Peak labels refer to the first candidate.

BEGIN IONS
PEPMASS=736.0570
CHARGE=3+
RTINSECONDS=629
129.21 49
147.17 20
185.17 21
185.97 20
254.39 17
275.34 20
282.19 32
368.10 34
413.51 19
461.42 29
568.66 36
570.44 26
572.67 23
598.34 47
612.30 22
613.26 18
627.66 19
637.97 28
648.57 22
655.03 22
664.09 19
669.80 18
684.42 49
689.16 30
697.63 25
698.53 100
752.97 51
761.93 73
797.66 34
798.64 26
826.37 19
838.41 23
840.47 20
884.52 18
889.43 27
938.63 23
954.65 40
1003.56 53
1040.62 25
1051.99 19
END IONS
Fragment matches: 129.21 (y1-H2O), 147.17 (y1), 275.34 (y2), 282.19 (b3-H2O), 413.51 (y7++), 461.42 (y4 or b10-H2O++), 598.34 (y5), 627.66 (b13++), 684.42 (b7), 697.63 (y6), 698.53 (y20+++), 761.93 (y14++), 797.66 (y15++), 838.41 (b9), 1003.56 (y19++)
Top candidate: LSVANKAPGTEGQQQVHGEKK
P(correct): 0.99
Modified residues: none
Molecular formula: C93H156N30O32
Monoisotopic mass: 2205.1502 Da
Backbone bonds with an ion: 11 of 20
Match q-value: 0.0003
From protein: Protein lifeguard 2 (FAIM2, Q9BWQ8)
Protein positions: 6-26
Protein's organism: Homo sapiens
Observed mass: 2205.149 Da
Stretches of unproven order: V3-K6, P8-G9, T10-Q13, H17-E19

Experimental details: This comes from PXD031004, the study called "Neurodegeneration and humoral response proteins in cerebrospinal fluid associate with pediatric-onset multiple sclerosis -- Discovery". organism=Homo sapiens. Sample details: material: cerebrospinal fluid; time: first demyelinating attack. Protease used: trypsin. Acquired on Orbitrap Fusion. Low-resolution MS/MS; allow 0.5 m/z on fragment masses.